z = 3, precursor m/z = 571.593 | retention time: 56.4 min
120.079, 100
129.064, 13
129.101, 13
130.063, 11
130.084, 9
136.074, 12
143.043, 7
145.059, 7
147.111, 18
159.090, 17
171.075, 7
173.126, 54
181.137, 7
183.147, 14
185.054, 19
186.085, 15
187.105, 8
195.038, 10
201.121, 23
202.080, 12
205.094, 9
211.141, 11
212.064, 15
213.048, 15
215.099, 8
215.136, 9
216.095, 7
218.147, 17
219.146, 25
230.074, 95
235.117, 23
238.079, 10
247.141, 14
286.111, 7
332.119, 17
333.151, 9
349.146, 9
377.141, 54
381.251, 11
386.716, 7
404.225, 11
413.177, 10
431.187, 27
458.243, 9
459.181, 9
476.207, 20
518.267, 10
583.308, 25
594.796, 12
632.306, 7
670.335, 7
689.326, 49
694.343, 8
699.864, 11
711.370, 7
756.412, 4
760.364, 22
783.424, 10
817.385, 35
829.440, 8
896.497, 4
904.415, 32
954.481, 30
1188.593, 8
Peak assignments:
- 120.079: immonium F
- 129.064: int GA
- 129.101: y1-H2O
- 130.084: y1-NH3
- 145.059: int SG
- 147.111: y1
- 159.090: immonium W
- 186.085: int GQ
- 201.121: y2-NH3
- 202.080: a2
- 205.094: int FG
- 212.064: b2-H2O
- 213.048: b2-NH3
- 216.095: int QS
- 218.147: y2
- 219.146: int FV-CO
- 230.074: b2
- 247.141: int FV
- 286.111: int GNN
- 333.151: int FGQ
- 349.146: a3
- 377.141: b3
- 404.225: y3
- 459.181: b4-NH3
- 476.207: b4
- 518.267: y4
- 632.306: y5
- 689.326: y6
- 760.364: y7
- 817.385: y8
- 904.415: y9
Call: DNFVFGQSGAGNNWAK at M+1, probability 0.70; or DNFVFGQ(+0.98)SGAGNNWAK, probability 0.20
Either deamidation, or the instrument picked a heavier isotope.
Neutral mass: 1711.757 Da (M+1 peak)

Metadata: Sample from Homo sapiens. Sample conditions: strain: HCA2-hTert; material: primary fibroblasts; genotype: wild type; treatment: heavy SILAC labeling (13C6 Arg, 13C6 Lys); time: 4 days of labeling; medium: SILAC MEM with 15% dialyzed FBS; setting: confluent quiescent culture; fraction: 5. Fragmentation | HCD.